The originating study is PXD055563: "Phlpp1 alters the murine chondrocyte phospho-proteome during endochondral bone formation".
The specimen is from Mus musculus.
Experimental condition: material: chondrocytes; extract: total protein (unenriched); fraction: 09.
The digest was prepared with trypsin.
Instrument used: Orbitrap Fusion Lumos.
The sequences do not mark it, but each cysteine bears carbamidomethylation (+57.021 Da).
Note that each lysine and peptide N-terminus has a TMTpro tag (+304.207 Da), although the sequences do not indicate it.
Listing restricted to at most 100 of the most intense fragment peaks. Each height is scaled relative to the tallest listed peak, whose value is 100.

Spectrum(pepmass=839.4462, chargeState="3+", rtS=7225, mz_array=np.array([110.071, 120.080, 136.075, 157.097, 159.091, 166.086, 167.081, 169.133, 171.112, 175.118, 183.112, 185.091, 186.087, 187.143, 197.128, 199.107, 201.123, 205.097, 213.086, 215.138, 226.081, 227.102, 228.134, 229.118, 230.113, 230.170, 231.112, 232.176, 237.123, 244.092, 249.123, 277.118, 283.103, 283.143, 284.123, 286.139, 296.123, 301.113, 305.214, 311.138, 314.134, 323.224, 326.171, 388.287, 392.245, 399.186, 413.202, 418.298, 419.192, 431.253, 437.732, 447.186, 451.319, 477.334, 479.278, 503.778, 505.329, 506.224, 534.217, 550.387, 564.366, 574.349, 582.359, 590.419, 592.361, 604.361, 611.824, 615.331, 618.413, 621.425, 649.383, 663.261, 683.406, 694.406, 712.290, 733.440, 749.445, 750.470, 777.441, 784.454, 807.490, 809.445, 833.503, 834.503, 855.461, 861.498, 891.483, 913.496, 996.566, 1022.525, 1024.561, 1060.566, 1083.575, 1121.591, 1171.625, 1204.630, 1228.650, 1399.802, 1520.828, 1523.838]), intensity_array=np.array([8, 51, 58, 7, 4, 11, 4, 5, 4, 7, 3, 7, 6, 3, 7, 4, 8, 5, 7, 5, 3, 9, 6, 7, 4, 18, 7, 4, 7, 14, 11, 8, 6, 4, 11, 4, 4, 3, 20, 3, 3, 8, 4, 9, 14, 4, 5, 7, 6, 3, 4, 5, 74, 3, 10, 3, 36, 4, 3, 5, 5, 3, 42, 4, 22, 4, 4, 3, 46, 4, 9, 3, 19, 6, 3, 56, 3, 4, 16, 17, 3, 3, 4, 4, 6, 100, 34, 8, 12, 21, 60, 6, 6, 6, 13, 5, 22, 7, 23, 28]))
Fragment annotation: y1 +K 451.32 | y2 +M 582.36 | y3 +T 683.41 | y4 +T 784.45 | y5 +E 913.50 | y6 +F 1060.57 | b1 +S 392.25 | b2 +L 505.33 | b3 +I 618.41 | b4 +D 733.44 | b5 +Q 861.50 | b6 +Y 1024.56 | b7 +F 1171.63 | b8 +G 1228.65 | a2 477.33 | a3 590.42 | a5 833.50 | a6 996.57 | int. GV 157.10 | int. ID-CO 201.12 | int. FG 205.10 | int. ID 229.12 | int. DQ 244.09 | int. EF-CO 249.12 | int. EF 277.12 | int. YF-CO 283.14 | int. GVE 286.14 | int. YF 311.14 | F immonium 120.08 | Y immonium 136.08 | whole tag 305.21 | a5 13C 834.50
Putative peptide: SLIDQYFGVEFETTMK
Confidence in the match: near certain, 99%
Also possible: none
Modifications: only the fixed ones
Calculated monoisotopic mass: 2515.3166 Da
Matched intensity: 60%
Bonds covered: 14 of 15
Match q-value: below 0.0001
Source protein: Ubiquitin carboxyl-terminal hydrolase 14 (Usp14, Q9JMA1)
Precursor neutral mass: 2515.317 Da